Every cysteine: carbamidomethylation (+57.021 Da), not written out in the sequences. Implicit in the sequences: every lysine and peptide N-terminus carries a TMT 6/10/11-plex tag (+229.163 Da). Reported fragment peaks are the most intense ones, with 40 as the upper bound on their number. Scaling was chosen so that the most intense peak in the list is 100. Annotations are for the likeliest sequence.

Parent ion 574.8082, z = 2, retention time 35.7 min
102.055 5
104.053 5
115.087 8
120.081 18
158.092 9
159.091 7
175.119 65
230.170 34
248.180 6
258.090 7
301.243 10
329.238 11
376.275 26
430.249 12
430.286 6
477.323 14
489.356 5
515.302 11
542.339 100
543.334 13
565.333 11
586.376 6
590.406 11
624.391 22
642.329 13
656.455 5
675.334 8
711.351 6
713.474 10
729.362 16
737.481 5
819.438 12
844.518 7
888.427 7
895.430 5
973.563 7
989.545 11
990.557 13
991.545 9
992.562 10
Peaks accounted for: 175.119 y1; 430.249 b2; 675.334 b4; 158.092 y1-NH3; 102.055 immonium E; 104.053 immonium M; 159.091 immonium W; 230.170 intact tag
Proposed sequence: EAMNWLR
Probability correct: 95%
Modified residues: only the fixed ones
Elemental formula: C48[13C]4H82N13[15N]O13S
Calculated monoisotopic mass: 1147.6011 Da
Mass error: +0.6 ppm
Intensity explained: 26%
Backbone bonds with an ion: 3 of 6
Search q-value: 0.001
Protein match: DUF3536 domain-containing protein (DQK91_14060, A0A6P1ZH06)
Species: Oceanidesulfovibrio marinus
Neutral mass: 1147.602 Da
Residues the ladder does not order: E1-A2, M3-N4, W5-L6
Likely co-fragmented peptide: VTIIGMER [z=2] - 430.286 b2; 656.455 b4; 713.474 b5; 819.438 y7; 844.518 b6; 973.563 b7

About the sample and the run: The sample was prepared from Oceanidesulfovibrio marinus. Experimental condition: run type: fraction series; strain: CS1; material: cells. Cleaved with trypsin. Mass spectrometer: Q Exactive Plus. Fragmentation method: HCD.